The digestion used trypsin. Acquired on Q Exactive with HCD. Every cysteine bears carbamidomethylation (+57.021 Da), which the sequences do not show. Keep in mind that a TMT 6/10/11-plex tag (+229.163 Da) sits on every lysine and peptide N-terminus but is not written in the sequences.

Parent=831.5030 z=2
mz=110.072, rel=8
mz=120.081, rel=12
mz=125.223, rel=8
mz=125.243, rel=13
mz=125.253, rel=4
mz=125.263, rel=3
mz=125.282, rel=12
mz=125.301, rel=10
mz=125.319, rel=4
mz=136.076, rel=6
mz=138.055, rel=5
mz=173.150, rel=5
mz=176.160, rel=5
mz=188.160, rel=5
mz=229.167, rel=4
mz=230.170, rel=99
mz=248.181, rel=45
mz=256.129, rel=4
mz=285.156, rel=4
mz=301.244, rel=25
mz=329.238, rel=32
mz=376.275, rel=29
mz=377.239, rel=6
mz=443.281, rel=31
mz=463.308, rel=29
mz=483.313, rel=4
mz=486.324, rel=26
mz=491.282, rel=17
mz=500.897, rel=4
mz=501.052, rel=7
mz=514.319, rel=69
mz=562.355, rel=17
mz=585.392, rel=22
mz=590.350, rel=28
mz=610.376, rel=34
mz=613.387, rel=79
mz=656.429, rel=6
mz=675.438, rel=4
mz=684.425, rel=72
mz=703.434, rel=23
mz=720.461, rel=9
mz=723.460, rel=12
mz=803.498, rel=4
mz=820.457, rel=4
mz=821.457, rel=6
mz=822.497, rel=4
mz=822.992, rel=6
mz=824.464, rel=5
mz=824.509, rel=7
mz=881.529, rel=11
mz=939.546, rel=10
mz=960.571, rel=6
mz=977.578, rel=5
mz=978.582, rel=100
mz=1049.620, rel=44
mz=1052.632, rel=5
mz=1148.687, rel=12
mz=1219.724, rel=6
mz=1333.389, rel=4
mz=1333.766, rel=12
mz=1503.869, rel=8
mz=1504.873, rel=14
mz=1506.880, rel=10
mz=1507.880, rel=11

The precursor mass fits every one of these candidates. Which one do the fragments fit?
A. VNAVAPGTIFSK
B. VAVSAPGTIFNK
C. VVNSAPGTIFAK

VNAVAPGTIFSK, listed as A.

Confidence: very strong, 99%
Assignments: 376.275 -> y(1); 463.308 -> y(2); 610.376 -> y(3); 723.460 -> y(4); 824.509 -> y(5); 881.529 -> y(6); 978.582 -> y(7); 1049.620 -> y(8); 1148.687 -> y(9); 1219.724 -> y(10); 1333.766 -> y(11); 329.238 -> b(1); 443.281 -> b(2); 514.319 -> b(3); 613.387 -> b(4); 684.425 -> b(5); 939.546 -> b(8); 1052.632 -> b(9); 960.571 -> y(7)-H2O; 301.244 -> a(1); 486.324 -> a(3); 585.392 -> a(4); 656.429 -> a(5); 822.497 -> prec-H2O(2+); 822.992 -> prec-NH3(2+); 256.129 -> int PGT; 285.156 -> int NAV; 120.081 -> imm(F); 230.170 -> cleaved tag